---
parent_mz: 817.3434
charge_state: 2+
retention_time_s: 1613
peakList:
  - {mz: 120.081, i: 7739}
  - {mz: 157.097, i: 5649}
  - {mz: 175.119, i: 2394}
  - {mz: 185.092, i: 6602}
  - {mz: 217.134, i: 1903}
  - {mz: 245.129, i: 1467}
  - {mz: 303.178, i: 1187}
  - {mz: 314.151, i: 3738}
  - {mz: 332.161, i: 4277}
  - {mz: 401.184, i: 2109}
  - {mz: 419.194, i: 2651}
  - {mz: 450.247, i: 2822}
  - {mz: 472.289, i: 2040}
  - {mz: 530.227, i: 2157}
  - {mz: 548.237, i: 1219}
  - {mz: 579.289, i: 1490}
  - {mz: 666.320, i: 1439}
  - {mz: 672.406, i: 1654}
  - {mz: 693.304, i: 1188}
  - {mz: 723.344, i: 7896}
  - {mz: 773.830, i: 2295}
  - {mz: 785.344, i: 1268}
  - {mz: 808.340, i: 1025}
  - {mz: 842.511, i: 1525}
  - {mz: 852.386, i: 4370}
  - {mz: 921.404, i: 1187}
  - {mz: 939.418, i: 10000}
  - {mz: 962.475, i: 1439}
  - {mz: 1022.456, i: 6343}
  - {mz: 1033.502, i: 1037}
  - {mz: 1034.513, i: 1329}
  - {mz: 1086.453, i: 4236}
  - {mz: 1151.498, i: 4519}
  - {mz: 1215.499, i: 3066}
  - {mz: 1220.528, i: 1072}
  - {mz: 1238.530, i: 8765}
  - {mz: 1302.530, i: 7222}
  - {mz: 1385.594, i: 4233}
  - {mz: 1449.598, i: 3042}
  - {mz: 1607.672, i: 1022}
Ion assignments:
y8 939.418
y11-CH4SO 1238.530
y6 723.344
imm F 120.081
y11 1302.530
b2 185.092
y9-CH4SO 1022.456
a2 157.097
y10-CH4SO 1151.498
y7 852.386
b3 332.161
y9 1086.453
y12-CH4SO 1385.594
b3-H2O 314.151
y10 1215.499
y12 1449.598
y3 450.247
b4 419.194
y1 175.119
y13 2+ 773.830
b5-H2O 530.227
b4-H2O 401.184
int. PF-CO 217.134
y4 579.289
int. PF 245.129
y5 666.320
parent-CH4SO 2+ 785.344
b5 548.237
y2 303.178
y8-H2O 921.404
parent-H2O 2+ 808.340
Rank 1: SPFSEM(+15.99)SEGSEFQR
Probability: 0.99
Intensity explained: 91%
Bond coverage: 13 of 13
Taxon: Drosophila melanogaster
Measured neutral mass: 1632.672 Da

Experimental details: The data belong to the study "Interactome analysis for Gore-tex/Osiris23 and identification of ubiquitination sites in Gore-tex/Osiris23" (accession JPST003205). The specimen is from Drosophila melanogaster. Sample conditions: strain: Schneider 2 (S2) cells; material: cultured cells; medium: Sf-900II serum-free medium. The protease used was trypsin.